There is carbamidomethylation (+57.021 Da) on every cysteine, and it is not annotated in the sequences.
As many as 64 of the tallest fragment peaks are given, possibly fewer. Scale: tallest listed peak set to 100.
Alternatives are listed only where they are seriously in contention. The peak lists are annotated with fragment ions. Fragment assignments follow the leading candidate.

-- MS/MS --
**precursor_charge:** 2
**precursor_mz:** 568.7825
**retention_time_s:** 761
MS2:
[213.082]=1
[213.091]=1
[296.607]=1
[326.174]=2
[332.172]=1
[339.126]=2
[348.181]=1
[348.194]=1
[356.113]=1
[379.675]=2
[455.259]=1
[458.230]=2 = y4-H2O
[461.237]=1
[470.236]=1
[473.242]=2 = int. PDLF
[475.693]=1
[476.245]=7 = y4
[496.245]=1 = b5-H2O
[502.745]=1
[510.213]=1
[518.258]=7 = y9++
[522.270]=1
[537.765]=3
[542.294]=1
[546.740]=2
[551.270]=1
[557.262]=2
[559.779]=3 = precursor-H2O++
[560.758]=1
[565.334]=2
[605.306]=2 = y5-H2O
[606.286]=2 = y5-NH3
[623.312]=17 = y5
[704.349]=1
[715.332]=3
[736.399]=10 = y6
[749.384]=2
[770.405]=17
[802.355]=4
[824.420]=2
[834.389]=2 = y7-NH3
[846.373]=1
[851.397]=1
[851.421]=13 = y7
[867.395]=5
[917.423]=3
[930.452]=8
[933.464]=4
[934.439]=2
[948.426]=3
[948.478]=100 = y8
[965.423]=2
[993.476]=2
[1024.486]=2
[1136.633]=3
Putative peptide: TSPDLFQNSK, 99%
PTMs: none; Calculated monoisotopic mass: 1135.5510 Da; Precursor mass error: -0.4 ppm; Bonds covered: 6 of 9; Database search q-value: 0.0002; Residues whose order the peaks leave open: Q7-K10

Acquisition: Organism: Saccharomyces cerevisiae. The sample: strain: BY4741; material: isolated vacuoles; genotype: wild type; time: stationary phase. The protease used was trypsin.